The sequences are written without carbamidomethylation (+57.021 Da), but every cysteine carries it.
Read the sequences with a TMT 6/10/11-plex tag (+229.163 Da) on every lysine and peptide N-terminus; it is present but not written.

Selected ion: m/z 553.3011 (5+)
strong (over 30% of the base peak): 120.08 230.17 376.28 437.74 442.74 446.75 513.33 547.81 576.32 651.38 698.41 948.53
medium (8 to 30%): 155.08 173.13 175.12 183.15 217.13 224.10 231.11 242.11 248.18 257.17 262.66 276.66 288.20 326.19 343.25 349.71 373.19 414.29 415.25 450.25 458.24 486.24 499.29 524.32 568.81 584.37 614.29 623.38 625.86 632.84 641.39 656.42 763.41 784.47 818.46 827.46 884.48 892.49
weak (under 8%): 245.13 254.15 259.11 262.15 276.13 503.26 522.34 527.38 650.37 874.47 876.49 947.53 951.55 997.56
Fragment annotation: 376.28 = y1+; 513.33 = y2+; 257.17 = y2++; 584.37 = y3+; 641.39 = y4+; 698.41 = y5+; 349.71 = y5++; 827.46 = y6+; 884.48 = y7+; 442.74 = y7++; 997.56 = y8+; 499.29 = y8++; 547.81 = y9++; 576.32 = y10++; 625.86 = y11++; 415.25 = b2+; 276.66 = b3++; 651.38 = b4+; 326.19 = b4++; 892.49 = b7+; 446.75 = b7++; 568.81 = b9++; 632.84 = b10++; 623.38 = y4-H2O+; 874.47 = b7-H2O+; 437.74 = b7-H2O++; 524.32 = a3+; 155.08 = internal-PG; 217.13 = internal-PF-CO; 224.10 = internal-PGS-H2O; 242.11 = internal-PGS; 245.13 = internal-PF; 254.15 = internal-VPG; 276.13 = internal-FQ; 373.19 = internal-PFQ; 486.24 = internal-PGSPF; 614.29 = internal-PGSPFQ; 120.08 = immonium F; 230.17 = whole tag
Shortlist:
* GQHVPGSPFQFTVGPLGEGGAHK - secure, 99%
Formula: C120[13C]8H194N32[15N]2O34
Calculated mass: 2761.4706 Da
Precursor error: -0.5 ppm
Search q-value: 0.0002
Observed mass: 2761.469 Da
Stretches of unproven order: G1-Q2, P5-S7, P8-F9, F11-T12
Probably mixed in: LAIEAGFR, charge 2, m/z 553.33; its peaks: 175.12 = y1+; 414.29 = b2+; 450.25 = y4+; 527.38 = b3+; 656.42 = b4+; 763.41 = y7+; 784.47 = b6+

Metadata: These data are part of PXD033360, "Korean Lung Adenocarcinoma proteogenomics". Sampled organism(s): Homo sapiens. The sample: material: lung tissue; clinical group: never-smoker lung adenocarcinoma without EGFR or ALK alteration; extract: tryptic peptides, high-pH reversed-phase fraction, global proteome; fraction: 9. Proteins were digested with trypsin. Instrument: Q Exactive; fragmentation: HCD.